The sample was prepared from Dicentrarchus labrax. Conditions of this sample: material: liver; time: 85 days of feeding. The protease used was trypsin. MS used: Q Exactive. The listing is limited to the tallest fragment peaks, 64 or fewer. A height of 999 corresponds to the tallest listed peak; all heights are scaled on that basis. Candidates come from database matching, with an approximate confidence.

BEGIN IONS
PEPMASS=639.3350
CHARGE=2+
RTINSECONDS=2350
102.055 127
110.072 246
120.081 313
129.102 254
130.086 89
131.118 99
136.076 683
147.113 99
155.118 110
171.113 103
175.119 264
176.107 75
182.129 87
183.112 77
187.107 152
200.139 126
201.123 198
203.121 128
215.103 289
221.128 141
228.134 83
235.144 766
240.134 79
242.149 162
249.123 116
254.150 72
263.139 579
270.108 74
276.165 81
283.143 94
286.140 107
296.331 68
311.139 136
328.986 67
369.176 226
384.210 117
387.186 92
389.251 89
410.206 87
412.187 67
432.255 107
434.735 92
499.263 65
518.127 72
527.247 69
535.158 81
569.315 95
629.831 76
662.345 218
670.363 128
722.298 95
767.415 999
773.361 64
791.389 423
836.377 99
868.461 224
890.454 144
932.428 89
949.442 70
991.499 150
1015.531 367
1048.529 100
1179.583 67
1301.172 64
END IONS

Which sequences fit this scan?
VYFTPTHSGLR
Reliability: confident, 99%

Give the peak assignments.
{"175.12": "y1 +R", "432.26": "y4 +SGL", "569.32": "y5 +H", "670.36": "y6 +T", "767.42": "y7 +P", "384.21": "y7++", "868.46": "y8 +T", "434.74": "y8++", "1015.53": "y9 +F", "263.14": "b2 +VY", "410.21": "b3 +F", "499.26": "y9-H2O++", "235.14": "a2", "171.11": "GL internal", "221.13": "FT-CO internal", "249.12": "FT internal", "283.14": "YF-CO internal", "311.14": "YF internal", "412.19": "YFT internal", "110.07": "immonium H", "120.08": "immonium F", "136.08": "immonium Y"}
Likely interfering peptide: VDATVESEVATR (2+, m/z 638.82): b2 215.10, y2 276.17, b3 286.14, b4 387.19, y6 662.35, y7 791.39, y8 890.45, y9 991.50